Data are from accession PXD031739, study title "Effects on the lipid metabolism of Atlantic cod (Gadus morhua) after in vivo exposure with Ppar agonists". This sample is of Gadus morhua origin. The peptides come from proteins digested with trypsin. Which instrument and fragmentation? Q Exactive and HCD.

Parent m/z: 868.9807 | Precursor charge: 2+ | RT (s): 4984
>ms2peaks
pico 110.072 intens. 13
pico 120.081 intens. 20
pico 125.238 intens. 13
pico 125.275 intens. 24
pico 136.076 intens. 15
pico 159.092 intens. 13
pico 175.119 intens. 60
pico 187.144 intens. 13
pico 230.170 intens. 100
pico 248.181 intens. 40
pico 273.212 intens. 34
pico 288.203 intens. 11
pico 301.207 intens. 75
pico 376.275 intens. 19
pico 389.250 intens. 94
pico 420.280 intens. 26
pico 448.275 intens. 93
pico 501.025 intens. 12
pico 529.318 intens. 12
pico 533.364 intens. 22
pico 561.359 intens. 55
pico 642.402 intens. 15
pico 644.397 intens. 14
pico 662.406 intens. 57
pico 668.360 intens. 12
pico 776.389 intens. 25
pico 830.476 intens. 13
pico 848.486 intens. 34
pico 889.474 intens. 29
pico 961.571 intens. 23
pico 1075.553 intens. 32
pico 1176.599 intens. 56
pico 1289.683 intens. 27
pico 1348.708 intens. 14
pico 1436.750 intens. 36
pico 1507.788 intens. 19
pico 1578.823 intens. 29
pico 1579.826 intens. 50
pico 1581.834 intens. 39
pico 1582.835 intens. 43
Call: (+229.16)-AFITWLSNADTIR [firm, 99%]
PTMs: a TMT 6/10/11-plex tag on the N-terminus | Chemical formula: C77[13C]4H126N19[15N]O22 | Calculated monoisotopic mass: 1735.9460 Da | Error: +0.5 ppm | Cleavages seen: 9 of 12 | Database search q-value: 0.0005 | Protein match: Transducin beta-like protein 2 (tbl2, A0A8C4ZHU9) | Location: 143-155 | Precursor neutral mass: 1735.947 Da | Residues the ladder does not order: S7-D10
Peak assignments: immonium F (120.081), immonium W (159.092), y1 (175.119), intact tag (230.170), a1 (273.212), y2 (288.203), b1 (301.207), y3 (389.250), a2 (420.280), b2 (448.275), a3 (533.364), b3 (561.359), b4-H2O (644.397), b4 (662.406), y7 (776.389), b5-H2O (830.476), b5 (848.486), y8 (889.474), b6 (961.571), y9 (1075.553), y10 (1176.599), y11 (1289.683), b10 (1348.708), y12 (1436.750)